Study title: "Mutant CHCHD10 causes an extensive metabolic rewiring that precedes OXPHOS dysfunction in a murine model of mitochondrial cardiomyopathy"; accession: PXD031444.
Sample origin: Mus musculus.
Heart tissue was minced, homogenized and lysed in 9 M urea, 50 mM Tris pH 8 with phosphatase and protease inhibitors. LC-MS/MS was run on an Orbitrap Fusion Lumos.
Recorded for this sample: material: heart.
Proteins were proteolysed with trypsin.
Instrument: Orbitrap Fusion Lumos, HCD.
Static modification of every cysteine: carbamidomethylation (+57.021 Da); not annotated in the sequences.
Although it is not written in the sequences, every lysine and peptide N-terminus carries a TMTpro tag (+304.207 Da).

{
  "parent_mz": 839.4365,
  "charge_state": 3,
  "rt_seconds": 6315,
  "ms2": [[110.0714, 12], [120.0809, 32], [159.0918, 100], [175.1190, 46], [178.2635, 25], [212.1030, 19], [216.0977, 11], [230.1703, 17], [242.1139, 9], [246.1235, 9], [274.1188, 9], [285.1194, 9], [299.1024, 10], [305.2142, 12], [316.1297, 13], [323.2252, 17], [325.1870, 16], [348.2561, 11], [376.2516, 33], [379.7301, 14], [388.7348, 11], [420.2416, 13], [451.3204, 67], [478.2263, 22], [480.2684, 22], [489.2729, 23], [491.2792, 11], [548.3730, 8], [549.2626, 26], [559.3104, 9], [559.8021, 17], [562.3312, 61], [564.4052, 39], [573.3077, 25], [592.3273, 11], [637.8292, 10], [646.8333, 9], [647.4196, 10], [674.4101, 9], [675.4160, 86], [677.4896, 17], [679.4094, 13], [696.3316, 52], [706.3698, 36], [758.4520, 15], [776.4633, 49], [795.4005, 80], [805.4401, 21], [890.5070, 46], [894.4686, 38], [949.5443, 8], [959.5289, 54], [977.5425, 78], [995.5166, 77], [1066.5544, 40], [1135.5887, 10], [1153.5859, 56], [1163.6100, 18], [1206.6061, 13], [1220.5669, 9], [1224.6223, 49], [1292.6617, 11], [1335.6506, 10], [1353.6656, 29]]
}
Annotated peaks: [(175.1190, "y_1"), (478.2263, "y_4"), (549.2626, "y_5"), (696.3316, "y_6"), (795.4005, "y_7"), (894.4686, "y_8"), (995.5166, "y_9"), (1066.5544, "y_10"), (1153.5859, "y_11"), (1224.6223, "y_12"), (1353.6656, "y_13"), (376.2516, "b_1"), (562.3312, "b_2"), (675.4160, "b_3"), (776.4633, "b_4"), (890.5070, "b_5"), (977.5425, "b_6"), (1163.6100, "b_7"), (1292.6617, "b_8"), (1206.6061, "y_12-H2O"), (1335.6506, "y_13-H2O"), (758.4520, "b_4-H2O"), (959.5289, "b_6-H2O"), (348.2561, "a_1"), (647.4196, "a_3"), (949.5443, "a_6"), (216.0977, "TN internal"), (246.1235, "SW-CO internal"), (274.1188, "SW internal"), (316.1297, "WE internal"), (120.0809, "immonium F"), (159.0918, "immonium W"), (305.2142, "whole tag")]
Sequence: AWITNSWEASATVVFASTDR
Chance of being right: 0.90
Formula: C107[13C]7H171N27[15N]2O35 | Theoretical neutral mass: 2515.2668 Da | Protein: Short-chain specific acyl-CoA dehydrogenase, mitochondrial (Acads, Q07417) | Protein positions: 184-203 | Protein's organism: Mus musculus
Likely co-fragmented peptide: DATNVGDEGGFAPNILENNEALELLK/4 at m/z 838.70, with y_1 451.3204, b_2 491.2792, y_2 564.4052, b_3 592.3273, y_3 677.4896, b_4 706.3698, b_5 805.4401, b_10 1220.5669